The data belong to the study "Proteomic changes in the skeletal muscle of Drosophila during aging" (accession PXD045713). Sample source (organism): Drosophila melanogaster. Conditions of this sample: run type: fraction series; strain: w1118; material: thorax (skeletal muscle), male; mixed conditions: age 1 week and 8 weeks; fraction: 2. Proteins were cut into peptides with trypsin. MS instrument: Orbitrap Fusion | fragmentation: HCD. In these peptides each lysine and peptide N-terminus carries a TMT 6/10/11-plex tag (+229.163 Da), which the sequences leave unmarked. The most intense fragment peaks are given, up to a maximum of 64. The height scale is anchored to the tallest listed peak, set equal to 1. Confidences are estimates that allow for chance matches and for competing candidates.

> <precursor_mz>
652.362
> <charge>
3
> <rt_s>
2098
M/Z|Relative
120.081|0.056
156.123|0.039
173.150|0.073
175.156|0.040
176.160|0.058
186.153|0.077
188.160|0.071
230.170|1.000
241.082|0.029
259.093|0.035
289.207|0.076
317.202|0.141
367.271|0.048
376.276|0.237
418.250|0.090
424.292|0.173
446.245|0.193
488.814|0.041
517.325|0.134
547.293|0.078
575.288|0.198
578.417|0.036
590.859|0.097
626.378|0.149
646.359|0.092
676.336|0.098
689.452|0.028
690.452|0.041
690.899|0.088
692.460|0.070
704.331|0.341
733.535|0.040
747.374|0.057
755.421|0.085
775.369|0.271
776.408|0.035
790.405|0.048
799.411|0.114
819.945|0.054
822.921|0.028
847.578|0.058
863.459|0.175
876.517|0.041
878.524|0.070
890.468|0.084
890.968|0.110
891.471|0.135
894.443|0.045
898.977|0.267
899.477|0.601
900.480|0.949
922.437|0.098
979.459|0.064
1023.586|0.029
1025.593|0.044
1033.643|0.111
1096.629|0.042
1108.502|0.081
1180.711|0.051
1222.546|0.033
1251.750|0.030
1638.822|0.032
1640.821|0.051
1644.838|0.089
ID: SEEEAFGENKK
Estimated probability: 0.99
Cleavages seen: 10 of 10
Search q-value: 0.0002
Measured neutral mass: 1954.064 Da
Peaks accounted for:
- 120.081: imm. F
- 230.170: whole tag
- 241.082: internal EE-H2O
- 259.093: internal EE
- 289.207: a(1)
- 317.202: b(1)
- 367.271: y(2) 2+
- 376.276: y(1)
- 418.250: a(2)
- 424.292: y(3) 2+
- 446.245: b(2)
- 488.814: y(4) 2+
- 517.325: y(5) 2+
- 547.293: a(3)
- 575.288: b(3)
- 590.859: y(6) 2+
- 626.378: y(7) 2+
- 646.359: prec-H2O 3+
- 676.336: a(4)
- 690.899: y(8) 2+
- 704.331: b(4)
- 733.535: y(2)
- 747.374: a(5)
- 755.421: y(9) 2+
- 775.369: b(5)
- 790.405: b(10) 2+
- 819.945: y(10) 2+
- 847.578: y(3)
- 894.443: a(6)
- 922.437: b(6)
- 979.459: b(7)
- 1033.643: y(5)
- 1108.502: b(8)
- 1180.711: y(6)
- 1222.546: b(9)
- 1251.750: y(7)